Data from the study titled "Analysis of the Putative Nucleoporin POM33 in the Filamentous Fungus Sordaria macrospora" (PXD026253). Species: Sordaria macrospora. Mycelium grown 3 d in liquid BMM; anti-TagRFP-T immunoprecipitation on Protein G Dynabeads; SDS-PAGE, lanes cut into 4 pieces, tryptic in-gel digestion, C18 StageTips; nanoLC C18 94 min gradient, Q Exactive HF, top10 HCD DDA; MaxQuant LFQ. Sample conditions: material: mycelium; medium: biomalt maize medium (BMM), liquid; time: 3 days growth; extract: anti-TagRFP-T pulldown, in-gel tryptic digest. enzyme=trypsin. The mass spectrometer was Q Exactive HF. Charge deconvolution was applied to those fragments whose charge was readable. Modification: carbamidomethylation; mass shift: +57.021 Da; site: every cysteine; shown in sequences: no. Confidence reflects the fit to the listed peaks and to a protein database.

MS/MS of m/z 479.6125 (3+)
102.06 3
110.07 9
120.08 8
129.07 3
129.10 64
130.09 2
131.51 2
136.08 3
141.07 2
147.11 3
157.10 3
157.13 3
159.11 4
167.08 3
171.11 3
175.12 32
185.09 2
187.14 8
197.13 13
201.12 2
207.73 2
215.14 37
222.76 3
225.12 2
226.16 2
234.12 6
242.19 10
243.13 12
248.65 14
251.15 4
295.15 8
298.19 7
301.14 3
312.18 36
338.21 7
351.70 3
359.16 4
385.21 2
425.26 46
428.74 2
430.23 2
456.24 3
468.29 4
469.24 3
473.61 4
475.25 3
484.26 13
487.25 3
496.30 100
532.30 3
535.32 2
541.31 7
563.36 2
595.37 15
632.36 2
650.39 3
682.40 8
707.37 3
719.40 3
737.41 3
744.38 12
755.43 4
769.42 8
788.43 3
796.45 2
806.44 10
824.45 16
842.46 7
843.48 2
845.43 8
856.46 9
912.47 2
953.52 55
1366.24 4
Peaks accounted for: 175.12 [y1], 312.18 [y2], 425.26 [y3], 496.30 [y4], 248.65 [y4²⁺], 595.37 [y5], 298.19 [y5²⁺], 682.40 [y6], 769.42 [y7], 385.21 [y7²⁺], 856.46 [y8], 428.74 [y8²⁺], 953.52 [y9], 541.31 [y10²⁺], 243.13 [b2], 755.43 [b7], 842.46 [b8], 295.15 [y2-NH3], 532.30 [y10-H2O²⁺], 225.12 [b2-H2O], 338.21 [b3-H2O], 563.36 [b5-H2O], 650.39 [b6-H2O], 737.41 [b7-H2O], 824.45 [b8-H2O], 102.06 [a1], 215.14 [a2], 473.61 [precursor-H2O³⁺], 157.10 [int PS-CO], 167.08 [int PS-H2O], 171.11 [int VA], 185.09 [int PS], 226.16 [int KP], 242.19 [int LK], 359.16 [int PSSS], 110.07 [immonium H]
Top hit: ELLKPSSSVALHR
Estimated confidence: very strong
Formula: C63H109N19O19
Calculated mass: 1435.8147 Da
Mass error: +0.7 ppm
Explained intensity: 69%
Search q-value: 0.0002
Source protein: 26S proteasome regulatory subunit 6B homolog (SMACR_03700, A0A8S9A389)
Neutral mass: 1435.816 Da
Order not fixed by the main ion series: E1-L2